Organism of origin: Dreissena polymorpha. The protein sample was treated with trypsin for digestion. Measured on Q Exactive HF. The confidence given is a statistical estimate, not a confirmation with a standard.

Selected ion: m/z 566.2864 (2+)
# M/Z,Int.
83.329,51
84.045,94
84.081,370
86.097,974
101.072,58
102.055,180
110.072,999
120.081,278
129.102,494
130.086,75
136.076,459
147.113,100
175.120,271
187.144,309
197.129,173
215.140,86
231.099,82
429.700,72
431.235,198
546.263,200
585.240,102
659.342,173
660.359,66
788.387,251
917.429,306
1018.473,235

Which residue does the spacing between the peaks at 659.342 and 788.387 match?
The gap amounts to 129.045; the matching residue is glutamate (E) at residue mass 129.043.

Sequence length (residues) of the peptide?
Length: 9 residues.

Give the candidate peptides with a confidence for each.
ITEELDQQR
Confidence in the match: 99%

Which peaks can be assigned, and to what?
175.12 is y_1 +R | 431.24 is y_3 +QQ | 546.26 is y_4 +D | 659.34 is y_5 +L | 788.39 is y_6 +E | 917.43 is y_7 +E | 1018.47 is y_8 +T | 215.14 is b_2 +IT | 197.13 is b_2-H2O | 187.14 is a_2 | 231.10 is TE internal | 84.05 is E-H2O immonium | 86.10 is L/I immonium | 101.07 is Q immonium | 102.06 is E immonium

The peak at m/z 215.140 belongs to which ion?
m/z 215.140, ion b_2, the first 2 residues (IT), charge 1+.

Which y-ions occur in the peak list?
y1, y3, y4, y5, y6, y7 and y8.

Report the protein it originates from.
Uncharacterized protein (DPMN_138229, A0A9D4G689), residues 120 to 128.

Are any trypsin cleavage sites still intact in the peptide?
Zero missed sites.